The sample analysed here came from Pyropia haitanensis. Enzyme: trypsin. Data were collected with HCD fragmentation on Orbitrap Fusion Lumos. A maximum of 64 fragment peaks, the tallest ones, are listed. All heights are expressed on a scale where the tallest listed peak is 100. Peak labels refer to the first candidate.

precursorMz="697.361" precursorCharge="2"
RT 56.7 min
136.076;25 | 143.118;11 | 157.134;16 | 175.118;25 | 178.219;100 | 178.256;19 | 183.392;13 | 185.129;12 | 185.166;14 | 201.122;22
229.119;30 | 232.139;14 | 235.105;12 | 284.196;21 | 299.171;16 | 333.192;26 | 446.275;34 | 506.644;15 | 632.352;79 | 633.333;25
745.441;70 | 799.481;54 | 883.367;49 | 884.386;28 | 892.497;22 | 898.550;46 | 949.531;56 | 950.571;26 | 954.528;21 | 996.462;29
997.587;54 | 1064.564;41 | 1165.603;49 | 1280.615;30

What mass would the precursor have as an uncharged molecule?
That works out to 1392.707 Da: (m/z − 1.00728) × 2.

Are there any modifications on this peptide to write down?
The answer is no.

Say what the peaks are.
175.118 [y1] | 232.139 [y2] | 333.192 [y3] | 446.275 [y4] | 632.352 [y5] | 745.441 [y6] | 892.497 [y7] | 949.531 [y8] | 1064.564 [y9] | 1165.603 [y10] | 1280.615 [y11] | 229.119 [b2] | 201.122 [a2]

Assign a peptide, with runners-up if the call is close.
LDTDGFLWITGR
Match confidence: 0.99

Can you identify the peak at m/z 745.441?
m/z 745.441, ion y6, the last 6 residues (LWITGR), charge 1+.

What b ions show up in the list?
b2.

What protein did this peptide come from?
Uncharacterized protein (I4F81_008848, A0ACC3C984, Pyropia yezoensis), residues 516 to 527.